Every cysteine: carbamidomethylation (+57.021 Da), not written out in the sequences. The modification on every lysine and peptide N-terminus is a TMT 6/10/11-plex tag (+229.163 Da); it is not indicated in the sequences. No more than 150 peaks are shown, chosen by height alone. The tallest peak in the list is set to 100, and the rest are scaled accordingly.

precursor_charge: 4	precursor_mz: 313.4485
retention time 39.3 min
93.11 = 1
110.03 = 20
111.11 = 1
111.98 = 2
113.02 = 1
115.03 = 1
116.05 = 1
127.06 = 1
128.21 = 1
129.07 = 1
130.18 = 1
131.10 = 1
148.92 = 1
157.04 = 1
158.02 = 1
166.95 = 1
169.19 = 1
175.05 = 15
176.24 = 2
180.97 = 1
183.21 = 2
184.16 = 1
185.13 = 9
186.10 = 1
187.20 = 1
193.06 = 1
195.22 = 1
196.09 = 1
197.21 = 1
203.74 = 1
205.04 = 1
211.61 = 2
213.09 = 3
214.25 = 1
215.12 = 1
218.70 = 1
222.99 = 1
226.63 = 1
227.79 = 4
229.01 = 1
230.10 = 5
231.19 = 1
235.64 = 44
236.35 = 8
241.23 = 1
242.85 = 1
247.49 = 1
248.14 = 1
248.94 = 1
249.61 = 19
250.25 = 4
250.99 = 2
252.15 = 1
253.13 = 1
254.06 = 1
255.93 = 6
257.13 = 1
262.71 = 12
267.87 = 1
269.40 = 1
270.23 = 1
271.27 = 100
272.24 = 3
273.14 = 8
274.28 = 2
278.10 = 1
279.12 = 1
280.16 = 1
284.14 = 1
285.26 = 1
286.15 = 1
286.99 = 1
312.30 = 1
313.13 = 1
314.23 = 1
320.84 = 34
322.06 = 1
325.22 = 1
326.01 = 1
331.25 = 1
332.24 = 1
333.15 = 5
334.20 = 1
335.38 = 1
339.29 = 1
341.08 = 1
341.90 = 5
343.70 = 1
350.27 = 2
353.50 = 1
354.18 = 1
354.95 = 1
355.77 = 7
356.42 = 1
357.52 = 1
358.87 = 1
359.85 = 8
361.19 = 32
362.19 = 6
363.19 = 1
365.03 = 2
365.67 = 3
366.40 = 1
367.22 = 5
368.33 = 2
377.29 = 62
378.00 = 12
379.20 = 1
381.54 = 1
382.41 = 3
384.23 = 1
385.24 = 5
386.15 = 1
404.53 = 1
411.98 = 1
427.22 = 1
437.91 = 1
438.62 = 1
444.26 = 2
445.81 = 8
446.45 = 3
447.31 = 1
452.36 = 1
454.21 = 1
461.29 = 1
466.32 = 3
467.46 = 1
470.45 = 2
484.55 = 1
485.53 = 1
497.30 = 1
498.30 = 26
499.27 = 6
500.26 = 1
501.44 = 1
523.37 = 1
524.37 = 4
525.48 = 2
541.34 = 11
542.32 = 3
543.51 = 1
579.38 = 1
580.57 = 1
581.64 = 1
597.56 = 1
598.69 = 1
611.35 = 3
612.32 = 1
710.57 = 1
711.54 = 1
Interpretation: MHLVPIRR, very high
Chemical formula: C53[13C]4H100N17[15N]O11S
Calculated mass: 1249.7644 Da
Precursor error: +0.4 ppm
Bond coverage: 5 of 7
From protein: 40S ribosomal protein S2 (PECAL_6P01960, A0A8J2T0C2)
Precursor neutral mass: 1249.765 Da
Peak identities: y1 (175.05); y4 (541.34); y4++ (271.27); y5++ (320.84); y6++ (377.29); y7++ (445.81); b1 (361.19); b2 (498.30); b2++ (249.61); b3 (611.35); b4++ (355.77); b7+++ (359.85); a1 (333.15); imm(H) (110.03); b1 iso1 (362.19); b2 iso1 (499.27); y4 iso1 (542.32); b3 iso1 (612.32)

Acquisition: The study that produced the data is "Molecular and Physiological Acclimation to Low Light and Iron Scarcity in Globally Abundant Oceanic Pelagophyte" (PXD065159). In terms of species, the sample is from Pelagomonas calceolata. The study examines how the marine pelagophyte Pelagomonas calceolata acclimates to combined iron and light limitation. Cultures grown at high or low light and iron replete, deplete, or iron-resupplied were sampled at day and night for TMT-labelled proteomics, pooled into five TMT 10-plex sets with internal reference channels and fractionated by high-pH chromatography. Experimental condition: strain: CCMP1756; material: cells; medium: Aquil synthetic seawater; mixed conditions: iron replete, deplete and resupply at high and low light, day and night, plus pooled reference; fraction: 4. The digest was prepared with trypsin. Instrument: LTQ Orbitrap Velos, CID. Fragment masses are of low resolution, good to about 0.5 m/z.